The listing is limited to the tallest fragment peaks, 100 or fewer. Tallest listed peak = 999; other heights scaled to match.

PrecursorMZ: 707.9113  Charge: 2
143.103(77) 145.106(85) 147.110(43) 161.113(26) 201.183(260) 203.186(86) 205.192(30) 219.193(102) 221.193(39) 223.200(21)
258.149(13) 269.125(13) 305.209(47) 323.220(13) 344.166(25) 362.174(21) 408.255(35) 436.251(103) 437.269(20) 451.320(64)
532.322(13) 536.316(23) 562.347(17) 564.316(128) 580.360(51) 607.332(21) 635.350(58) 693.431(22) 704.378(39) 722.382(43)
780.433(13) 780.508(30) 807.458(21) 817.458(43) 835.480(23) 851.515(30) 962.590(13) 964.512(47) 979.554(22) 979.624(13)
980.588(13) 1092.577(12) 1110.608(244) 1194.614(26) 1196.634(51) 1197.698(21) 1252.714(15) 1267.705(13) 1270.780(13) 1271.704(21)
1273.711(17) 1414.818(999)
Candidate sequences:
1. (+304.21)-MQASIEK(+304.21)	0.99
Modified residues: an iTRAQ 8-plex tag on the N-terminus and an iTRAQ 8-plex tag on K7 | Precursor error: -2.2 ppm | Share of listed intensity explained: 54% | Bonds covered: 6 of 6 | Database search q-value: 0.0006 | From protein: Nucleophosmin (NPM1, P06748) | Protein's organism: Homo sapiens | Observed mass: 1413.808 Da | Residues the ladder does not order: none
Marked peaks: 408.255 [a1], 436.251 [b1], 451.320 [y1], 536.316 [a2], 562.347 [y2-H2O], 564.316 [b2], 580.360 [y2], 635.350 [b3], 693.431 [y3], 704.378 [b4-H2O], 722.382 [b4], 817.458 [b5-H2O], 835.480 [b5], 851.515 [y5], 964.512 [b6], 979.554 [y6], 1414.818 [precursor]

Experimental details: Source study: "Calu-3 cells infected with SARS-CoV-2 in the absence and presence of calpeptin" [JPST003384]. Sample from Homo sapiens. Conditions of this sample: strain: Calu-3; material: cells. Peptides were generated by digestion with trypsin. Mass spectrometer: TripleTOF 5600.